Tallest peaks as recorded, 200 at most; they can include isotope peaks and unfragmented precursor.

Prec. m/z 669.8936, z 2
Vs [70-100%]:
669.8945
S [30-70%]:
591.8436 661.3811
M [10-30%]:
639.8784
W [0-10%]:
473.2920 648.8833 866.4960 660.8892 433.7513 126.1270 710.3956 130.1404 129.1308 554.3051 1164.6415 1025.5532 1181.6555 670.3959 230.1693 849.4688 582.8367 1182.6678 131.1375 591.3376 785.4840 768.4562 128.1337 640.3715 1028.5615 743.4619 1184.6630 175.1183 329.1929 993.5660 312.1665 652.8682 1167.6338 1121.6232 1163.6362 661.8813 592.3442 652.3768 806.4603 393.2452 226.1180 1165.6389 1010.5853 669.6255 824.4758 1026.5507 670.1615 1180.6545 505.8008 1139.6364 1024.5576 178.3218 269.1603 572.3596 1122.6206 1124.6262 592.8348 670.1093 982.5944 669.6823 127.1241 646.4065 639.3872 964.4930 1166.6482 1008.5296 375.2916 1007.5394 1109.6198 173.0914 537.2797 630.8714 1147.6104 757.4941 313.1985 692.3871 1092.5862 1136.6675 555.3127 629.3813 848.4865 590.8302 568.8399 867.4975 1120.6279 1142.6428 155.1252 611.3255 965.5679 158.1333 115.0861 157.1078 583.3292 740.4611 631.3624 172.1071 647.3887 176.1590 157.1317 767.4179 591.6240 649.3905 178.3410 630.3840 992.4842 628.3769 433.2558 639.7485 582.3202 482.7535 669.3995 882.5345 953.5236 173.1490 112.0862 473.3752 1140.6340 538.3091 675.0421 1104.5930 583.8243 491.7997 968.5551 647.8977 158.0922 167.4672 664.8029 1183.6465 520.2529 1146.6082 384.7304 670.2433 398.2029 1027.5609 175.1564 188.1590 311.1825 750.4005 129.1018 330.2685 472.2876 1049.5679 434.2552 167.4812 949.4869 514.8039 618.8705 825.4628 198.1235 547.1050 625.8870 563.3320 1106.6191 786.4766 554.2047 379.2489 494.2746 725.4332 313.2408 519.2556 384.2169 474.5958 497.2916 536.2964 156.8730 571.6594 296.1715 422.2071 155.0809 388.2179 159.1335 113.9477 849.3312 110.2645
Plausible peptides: {"(tmt)-KDVGRPQPGR": "50%", "K(tmt)DVGRPQPGR": "25%", "other": "25%"}
These differ only in where the modification sits.
Precursor neutral mass: 1337.773 Da
Fragment annotation (first sequence): 669.8945 precursor^2+, 661.3811 precursor-17^2+, 473.2920 b2, 866.4960 y8, 660.8892 precursor-18^2+, 433.7513 y8^2+, 126.1270 tag reporter, 130.1404 tag reporter, 129.1308 tag reporter, 554.3051 y5, 230.1693 intact tag, 849.4688 y8-17, 582.8367 b9^2+, 131.1375 tag reporter, 785.4840 b5, 768.4562 b5-17, 128.1337 tag reporter, 175.1183 y1, 329.1929 y3, 993.5660 b7-17, 312.1665 y3-17, 661.8813 precursor-17^2+ isotope, 393.2452 b5^2+, 226.1180 int(PQ), 1010.5853 b7, 505.8008 b7^2+, 572.3596 b3, 982.5944 a7, 127.1241 tag reporter, 964.4930 y9-17, 537.2797 y5-17, 313.1985 int(VGR), 555.3127 y5 isotope, 629.3813 b4, 867.4975 y8 isotope, 157.1078 y1-18, 630.3840 b4 isotope, 433.2558 b6-17^2+, 482.7535 y9-17^2+, 882.5345 b6, 112.0862 Imm-R-17, 158.0922 y1-17, 384.7304 b5-17^2+, 311.1825 y3-18, 750.4005 y7-17, 330.2685 a1, 434.2552 y8^2+ isotope, 198.1235 int(PQ-28), 384.2169 y7^2+, 497.2916 b7-17^2+, 155.0809 int(PG)

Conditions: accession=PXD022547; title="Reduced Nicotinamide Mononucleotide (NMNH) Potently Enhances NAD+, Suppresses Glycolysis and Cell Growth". Source species: Homo sapiens. The sample: material: cultured cells. The protease here was trypsin. The spectra come from Orbitrap Fusion Lumos, and fragmentation was by HCD.